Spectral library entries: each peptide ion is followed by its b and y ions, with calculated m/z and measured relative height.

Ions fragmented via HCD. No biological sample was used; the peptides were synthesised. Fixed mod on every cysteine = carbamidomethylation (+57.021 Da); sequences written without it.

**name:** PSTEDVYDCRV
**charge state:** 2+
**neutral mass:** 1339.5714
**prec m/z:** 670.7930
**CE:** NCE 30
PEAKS
[185.092, 52] = b2
[274.187, 5] = y2
[286.140, 19] = b3
[415.182, 25] = b4
[434.218, 100] = y3
[530.209, 43] = b5
[549.245, 31] = y4
[612.253, 10] = b10++
[629.278, 11] = b6
[712.308, 90] = y5
[811.377, 64] = y6
[907.368, 14] = b8
[926.404, 82] = y7
[1055.446, 52] = y8
[1156.494, 72] = y9
[1243.526, 90] = y10

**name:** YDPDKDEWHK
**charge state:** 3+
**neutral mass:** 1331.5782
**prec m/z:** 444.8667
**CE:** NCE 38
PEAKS
[147.113, 56] = y1
[235.629, 1] = y3++
[279.098, 51] = b2
[284.172, 100] = y2
[310.140, 1] = b5++
[357.664, 3] = y5++
[421.711, 18] = y6++
[470.251, 35] = y3
[479.225, 19] = y7++
[527.751, 48] = y8++
[585.265, 17] = y9++
[599.294, 21] = y4
[714.321, 53] = y5
[842.416, 31] = y6
[957.442, 41] = y7

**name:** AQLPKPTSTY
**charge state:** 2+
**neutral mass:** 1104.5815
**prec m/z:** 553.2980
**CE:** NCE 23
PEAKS
[182.081, 19] = y1
[200.103, 93] = b2
[283.129, 8] = y2
[313.187, 42] = b3
[397.208, 2] = y7++
[453.750, 13] = y8++
[462.761, 3] = b9++
[517.779, 1] = y9++
[568.261, 9] = y5
[696.356, 3] = y6
[736.435, 2] = b7
[793.409, 100] = y7
[823.467, 6] = b8
[906.493, 43] = y8
[924.515, 13] = b9